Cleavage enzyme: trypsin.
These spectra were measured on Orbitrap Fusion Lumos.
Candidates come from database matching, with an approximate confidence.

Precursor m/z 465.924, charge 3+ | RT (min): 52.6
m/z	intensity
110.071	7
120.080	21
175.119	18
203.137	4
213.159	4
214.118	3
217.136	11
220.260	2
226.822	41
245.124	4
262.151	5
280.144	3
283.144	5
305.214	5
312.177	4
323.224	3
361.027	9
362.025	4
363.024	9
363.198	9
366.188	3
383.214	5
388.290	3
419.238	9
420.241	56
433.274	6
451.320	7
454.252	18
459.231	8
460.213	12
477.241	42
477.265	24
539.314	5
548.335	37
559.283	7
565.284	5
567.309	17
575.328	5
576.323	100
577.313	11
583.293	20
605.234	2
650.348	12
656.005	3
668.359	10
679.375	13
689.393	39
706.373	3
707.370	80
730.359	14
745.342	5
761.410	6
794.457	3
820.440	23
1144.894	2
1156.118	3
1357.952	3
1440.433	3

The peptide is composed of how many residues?
10 residues.

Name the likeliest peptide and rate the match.
[TMTpro]-N[Deamidated]GVMIVNTSR
Confidence: very strong, 99%

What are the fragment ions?
- y1, 175.119
- IV internal, 213.159
- VN internal, 214.118
- y2-NH3, 245.124
- y2, 262.151
- y5-NH3^2, 280.144
- tag ion, 305.214
- y3, 363.198
- b1, 420.241
- y4-H2O, 459.231
- y4-NH3, 460.213
- y4, 477.241
- b2, 477.265
- a3, 548.335
- y5-NH3, 559.283
- a4, 679.375
- y6, 689.393
- b4, 707.370

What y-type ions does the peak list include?
y1, y2, y3, y4 and y6.

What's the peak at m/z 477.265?
m/z 477.265 is labelled b2, which refers to the first 2 residues (NG), charge 1+.

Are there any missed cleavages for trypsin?
Missed sites: 0.

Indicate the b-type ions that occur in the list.
b1, b2 and b4.